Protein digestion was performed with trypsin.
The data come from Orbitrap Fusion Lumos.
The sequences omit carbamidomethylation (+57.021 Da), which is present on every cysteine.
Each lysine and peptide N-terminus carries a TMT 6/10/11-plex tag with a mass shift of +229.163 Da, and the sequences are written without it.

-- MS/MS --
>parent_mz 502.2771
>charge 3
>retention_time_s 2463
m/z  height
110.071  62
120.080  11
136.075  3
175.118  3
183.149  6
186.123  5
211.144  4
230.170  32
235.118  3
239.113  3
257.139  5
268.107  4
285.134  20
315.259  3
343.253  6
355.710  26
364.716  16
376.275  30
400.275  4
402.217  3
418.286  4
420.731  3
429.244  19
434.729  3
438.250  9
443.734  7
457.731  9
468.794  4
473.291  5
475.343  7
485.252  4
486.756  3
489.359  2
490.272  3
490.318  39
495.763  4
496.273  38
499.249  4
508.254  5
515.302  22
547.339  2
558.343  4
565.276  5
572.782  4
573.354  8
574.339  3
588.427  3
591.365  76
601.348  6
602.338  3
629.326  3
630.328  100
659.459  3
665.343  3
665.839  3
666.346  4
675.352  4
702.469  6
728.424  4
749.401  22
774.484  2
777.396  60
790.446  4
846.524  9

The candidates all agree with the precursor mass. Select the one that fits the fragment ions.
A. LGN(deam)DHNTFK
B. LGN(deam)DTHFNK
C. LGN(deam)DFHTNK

C
Ion matches (b and y): 8 for A, 11 for B and 15 for C.

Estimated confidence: 99%
Peak assignments: {"110.071": "imm. H", "120.080": "imm. F", "230.170": "cleaved tag", "239.113": "int HT", "257.139": "int FH-CO", "285.134": "int FH", "315.259": "a1", "343.253": "b1", "355.710": "y4-H2O^2+", "364.716": "y4^2+", "376.275": "y1", "400.275": "b2", "429.244": "y5-H2O^2+", "438.250": "y5^2+", "457.731": "b6^2+", "473.291": "y2-NH3", "486.756": "y6-H2O^2+", "490.318": "y2", "495.763": "y6^2+", "496.273": "precursor-H2O^3+", "499.249": "b7-H2O^2+", "508.254": "b7^2+", "515.302": "b3", "565.276": "b8^2+", "572.782": "y8-H2O^2+", "573.354": "y3-H2O", "574.339": "y3-NH3", "591.365": "y3", "602.338": "a4", "630.328": "b4", "728.424": "y4", "749.401": "a5", "777.396": "b5"}